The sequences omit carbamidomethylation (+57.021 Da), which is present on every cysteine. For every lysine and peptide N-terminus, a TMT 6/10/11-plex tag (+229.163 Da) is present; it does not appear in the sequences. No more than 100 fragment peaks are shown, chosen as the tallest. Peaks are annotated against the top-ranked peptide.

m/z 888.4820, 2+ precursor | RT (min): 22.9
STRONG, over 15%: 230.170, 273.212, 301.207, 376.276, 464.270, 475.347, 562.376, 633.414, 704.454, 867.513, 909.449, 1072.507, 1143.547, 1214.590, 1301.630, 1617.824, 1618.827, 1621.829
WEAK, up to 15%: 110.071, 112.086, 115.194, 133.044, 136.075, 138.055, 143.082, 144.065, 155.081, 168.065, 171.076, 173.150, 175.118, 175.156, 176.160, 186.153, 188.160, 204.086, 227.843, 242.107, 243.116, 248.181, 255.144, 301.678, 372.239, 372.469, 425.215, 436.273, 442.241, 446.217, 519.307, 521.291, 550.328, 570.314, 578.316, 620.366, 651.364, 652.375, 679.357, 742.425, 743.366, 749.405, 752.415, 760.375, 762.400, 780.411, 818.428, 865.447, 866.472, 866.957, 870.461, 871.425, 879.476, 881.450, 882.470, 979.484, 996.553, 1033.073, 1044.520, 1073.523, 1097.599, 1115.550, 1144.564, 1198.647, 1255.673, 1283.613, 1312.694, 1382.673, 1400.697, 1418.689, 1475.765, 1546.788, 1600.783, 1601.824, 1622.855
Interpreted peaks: y1 376.28; y2 475.35; y3 562.38; y4 633.41; y5 704.45; y6 867.51; y7 996.55; y8 1097.60; y9 1198.65; y10 1255.67; y11 1312.69; y12 1475.77; b1 301.21; b2 464.27; b3 521.29; b4 578.32; b5 679.36; b6 780.41; b7 909.45; b8 1072.51; b9 1143.55; b10 1214.59; b11 1301.63; b12 1400.70; b6-H2O 762.40; b11-H2O 1283.61; b12-H2O 1382.67; a1 273.21; a2 436.27; a5 651.36; a6 752.42; a7 881.45; a8 1044.52; a9 1115.55; precursor-H2O^2 879.48; int(AA) 143.08; imm Y 136.08; whole tag 230.17
Top hit: AYGGTTEYAASVK - 99%
Molecular formula: C74[13C]8H128N16[15N]2O25 | Theoretical neutral mass: 1774.9507 Da | Mass error: -0.7 ppm | Share of listed intensity explained: 68% | Cleavages seen: 12 of 12 | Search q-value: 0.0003 | Source protein: Immunoglobulin heavy variable 3-49 (IGHV3-49, A0A0A0MS15) | Precursor neutral mass: 1774.949 Da | Residues whose order the peaks leave open: none

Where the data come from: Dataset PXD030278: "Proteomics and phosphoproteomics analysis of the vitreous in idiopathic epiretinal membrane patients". Sample from Homo sapiens. Recorded for this sample: material: vitreous humor. The proteins were cleaved with trypsin. The instrument was Orbitrap Exploris 480, and the fragmentation method was HCD.